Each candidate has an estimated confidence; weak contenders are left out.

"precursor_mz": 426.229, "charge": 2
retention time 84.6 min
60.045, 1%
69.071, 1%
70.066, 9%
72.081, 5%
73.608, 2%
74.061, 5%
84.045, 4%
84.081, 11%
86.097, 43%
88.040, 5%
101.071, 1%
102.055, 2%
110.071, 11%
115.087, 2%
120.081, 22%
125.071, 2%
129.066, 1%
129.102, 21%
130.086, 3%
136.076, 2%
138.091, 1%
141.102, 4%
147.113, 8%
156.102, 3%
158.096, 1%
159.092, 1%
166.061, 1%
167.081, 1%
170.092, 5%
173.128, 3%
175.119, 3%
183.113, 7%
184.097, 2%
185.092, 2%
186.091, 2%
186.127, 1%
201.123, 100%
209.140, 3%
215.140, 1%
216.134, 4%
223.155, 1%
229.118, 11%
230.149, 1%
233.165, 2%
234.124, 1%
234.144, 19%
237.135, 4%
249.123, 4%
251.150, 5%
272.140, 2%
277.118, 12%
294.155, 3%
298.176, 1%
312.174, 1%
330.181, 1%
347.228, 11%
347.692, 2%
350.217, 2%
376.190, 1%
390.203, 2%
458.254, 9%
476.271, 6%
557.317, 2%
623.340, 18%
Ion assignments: y1 at 147.113, y2 at 234.144, y3 at 347.228, y4 at 476.271, y5 at 623.340, y5^2+ at 312.174, b2 at 229.118, b3 at 376.190, y1-H2O at 129.102, y1-NH3 at 130.086, y2-H2O at 216.134, a1 at 88.040, a2 at 201.123, internal-FE-CO at 249.123, internal-FE at 277.118, internal-LFE at 390.203, immonium S at 60.045, immonium E-H2O at 84.045, immonium K-NH3 at 84.081, immonium L/I at 86.097, immonium E at 102.055, immonium F at 120.081
Top candidate: DLFEISK
Certainty: firm, 98%
Next best: nothing close
Elemental formula: C39H62N8O13 | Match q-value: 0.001 | Taxon: Nematostella vectensis | Measured neutral mass: 850.443 Da | Order taken from the database: D1-L2

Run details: The specimen is from Nematostella vectensis. Cleavage enzyme: trypsin. Spectra from Q Exactive, fragmentation method HCD.